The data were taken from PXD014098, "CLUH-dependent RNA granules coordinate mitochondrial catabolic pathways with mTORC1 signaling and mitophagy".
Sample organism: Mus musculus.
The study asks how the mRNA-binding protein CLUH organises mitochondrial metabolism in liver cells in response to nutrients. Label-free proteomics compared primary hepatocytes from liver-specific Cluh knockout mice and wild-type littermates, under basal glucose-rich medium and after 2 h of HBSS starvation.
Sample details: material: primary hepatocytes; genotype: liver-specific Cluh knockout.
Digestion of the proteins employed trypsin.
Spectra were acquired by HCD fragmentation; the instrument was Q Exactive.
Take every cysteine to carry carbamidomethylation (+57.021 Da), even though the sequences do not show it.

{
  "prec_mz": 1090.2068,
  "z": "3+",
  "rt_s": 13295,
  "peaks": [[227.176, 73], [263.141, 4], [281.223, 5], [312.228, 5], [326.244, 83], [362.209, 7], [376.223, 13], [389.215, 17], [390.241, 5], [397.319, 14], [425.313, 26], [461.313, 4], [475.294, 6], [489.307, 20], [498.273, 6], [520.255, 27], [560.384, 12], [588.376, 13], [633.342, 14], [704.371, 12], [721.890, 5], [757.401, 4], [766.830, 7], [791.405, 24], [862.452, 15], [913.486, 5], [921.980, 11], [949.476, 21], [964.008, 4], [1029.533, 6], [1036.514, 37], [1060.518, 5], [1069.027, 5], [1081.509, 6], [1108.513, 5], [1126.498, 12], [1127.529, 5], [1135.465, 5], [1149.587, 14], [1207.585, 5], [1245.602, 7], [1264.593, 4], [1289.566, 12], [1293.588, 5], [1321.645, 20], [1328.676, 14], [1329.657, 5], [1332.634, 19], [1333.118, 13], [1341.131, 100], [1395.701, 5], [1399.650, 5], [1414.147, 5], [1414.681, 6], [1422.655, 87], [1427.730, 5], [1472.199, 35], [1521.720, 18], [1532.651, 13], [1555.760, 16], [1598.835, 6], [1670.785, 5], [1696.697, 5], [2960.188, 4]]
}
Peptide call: LLVVYPW(+31.99)TQRYFDSFGDLSSASAIMGNAK [80%]
Neutral mass: 3267.599 Da
Assigned peaks: 227.176 b2, 263.141 internal VY, 312.228 internal LVV, 326.244 b3, 362.209 internal VVY, 389.215 y4, 397.319 a4, 425.313 b4, 475.294 internal LVVY, 520.255 y5, 560.384 a5, 588.376 b5, 633.342 y6, 704.371 y7, 791.405 y8, 862.452 y9, 949.476 y10, 1036.514 y11, 1060.518 b17++, 1149.587 y12, 1321.645 y14, 1341.131 y24++, 1414.147 y25-NH3++, 1422.655 y25++, 1472.199 y26++, 1521.720 y27++, 1555.760 y16, 1598.835 b12, 1670.785 y17